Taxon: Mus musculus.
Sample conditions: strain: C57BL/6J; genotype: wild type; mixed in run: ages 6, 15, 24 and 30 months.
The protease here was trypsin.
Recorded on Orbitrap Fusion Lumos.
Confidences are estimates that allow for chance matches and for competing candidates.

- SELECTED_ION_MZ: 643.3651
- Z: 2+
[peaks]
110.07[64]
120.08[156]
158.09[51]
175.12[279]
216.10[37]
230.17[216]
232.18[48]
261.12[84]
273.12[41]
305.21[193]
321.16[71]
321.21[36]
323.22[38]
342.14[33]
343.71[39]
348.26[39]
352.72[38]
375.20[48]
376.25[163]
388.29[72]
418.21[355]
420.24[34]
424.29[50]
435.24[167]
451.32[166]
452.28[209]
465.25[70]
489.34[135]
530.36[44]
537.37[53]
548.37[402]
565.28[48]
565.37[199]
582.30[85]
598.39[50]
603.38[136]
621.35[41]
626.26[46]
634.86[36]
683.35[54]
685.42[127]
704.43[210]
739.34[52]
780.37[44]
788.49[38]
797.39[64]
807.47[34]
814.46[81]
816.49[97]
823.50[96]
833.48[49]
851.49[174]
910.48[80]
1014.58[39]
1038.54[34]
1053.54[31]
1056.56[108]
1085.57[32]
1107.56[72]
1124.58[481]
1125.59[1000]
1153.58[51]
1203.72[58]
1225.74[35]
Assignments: 175.12 (y(1) +R) | 435.24 (y(3) +PY) | 582.30 (y(4) +F) | 683.35 (y(5) +T) | 797.39 (y(6) +N) | 910.48 (y(7) +I) | 376.25 (b(1) +[TMTpro]-A) | 489.34 (b(2) +I) | 603.38 (b(3) +N) | 704.43 (b(4) +T) | 851.49 (b(5) +F) | 158.09 (y(1)-NH3) | 321.16 (y(2)-NH3) | 418.21 (y(3)-NH3) | 565.28 (y(4)-NH3) | 780.37 (y(6)-NH3) | 833.48 (b(5)-H2O) | 348.26 (a(1)) | 823.50 (a(5)) | 634.86 (p-NH3(2+)) | 120.08 (imm. F) | 305.21 (intact tag)
Candidates: {"[TMTpro]-AINTFPYR": "99%"}
Mods: a TMTpro tag on the N-terminus
Molecular formula: C54[13C]7H93N13[15N]2O15
Calculated monoisotopic mass: 1284.7151 Da
Error: +0.4 ppm
Share of listed intensity explained: 37%
Bond coverage: 6 of 7
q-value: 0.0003
From protein: Collagen alpha-1(XII) chain (Col12a1, Q60847)
Residues: 506-513